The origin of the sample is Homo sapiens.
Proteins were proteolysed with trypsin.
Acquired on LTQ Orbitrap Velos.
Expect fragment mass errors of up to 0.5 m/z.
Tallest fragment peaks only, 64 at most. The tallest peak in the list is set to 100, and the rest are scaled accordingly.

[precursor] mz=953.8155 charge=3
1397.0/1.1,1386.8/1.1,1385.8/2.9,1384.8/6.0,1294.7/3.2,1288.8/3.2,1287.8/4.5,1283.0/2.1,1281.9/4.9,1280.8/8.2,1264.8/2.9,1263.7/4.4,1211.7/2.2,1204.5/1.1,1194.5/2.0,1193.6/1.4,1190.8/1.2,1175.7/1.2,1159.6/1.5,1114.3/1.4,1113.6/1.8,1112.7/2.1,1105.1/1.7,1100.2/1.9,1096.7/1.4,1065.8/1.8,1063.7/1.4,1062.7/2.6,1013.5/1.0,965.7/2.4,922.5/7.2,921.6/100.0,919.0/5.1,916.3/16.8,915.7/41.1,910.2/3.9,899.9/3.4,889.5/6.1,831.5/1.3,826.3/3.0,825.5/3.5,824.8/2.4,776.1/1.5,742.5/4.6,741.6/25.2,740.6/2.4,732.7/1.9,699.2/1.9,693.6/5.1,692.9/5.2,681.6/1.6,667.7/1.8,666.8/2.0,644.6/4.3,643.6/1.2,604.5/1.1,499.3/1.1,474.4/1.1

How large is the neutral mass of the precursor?
2858.425 Da, calculated as (m/z − 1.00728) × 3.

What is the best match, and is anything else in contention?
1. QVAVRPQSVFVS(+79.97)PPPKDNNLSC(+57.02)ALR | almost certain, 98%

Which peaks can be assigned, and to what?
1062.7: y9 | 1287.8: y11 | 644.6: y11^2+ | 1384.8: y12 | 692.9: y12^2+ | 741.6: y13^2+ | 965.7: b9 | 1112.7: b10 | 1211.7: b11 | 899.9: b16^2+ | 1280.8: b12-98 | 921.6: p-98^3+ | 1063.7: y9 13C | 1113.6: b10 13C | 1281.9: b12-98 13C | 1288.8: y11 13C | 1385.8: y12 13C

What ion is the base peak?
Peak at m/z 921.6, assigned p-98^3+: the whole peptide after loss of phosphoric acid.

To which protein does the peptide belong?
SH3 and PX domain-containing protein 2A (SH3PXD2A, Q5TCZ1), residues 974 to 998.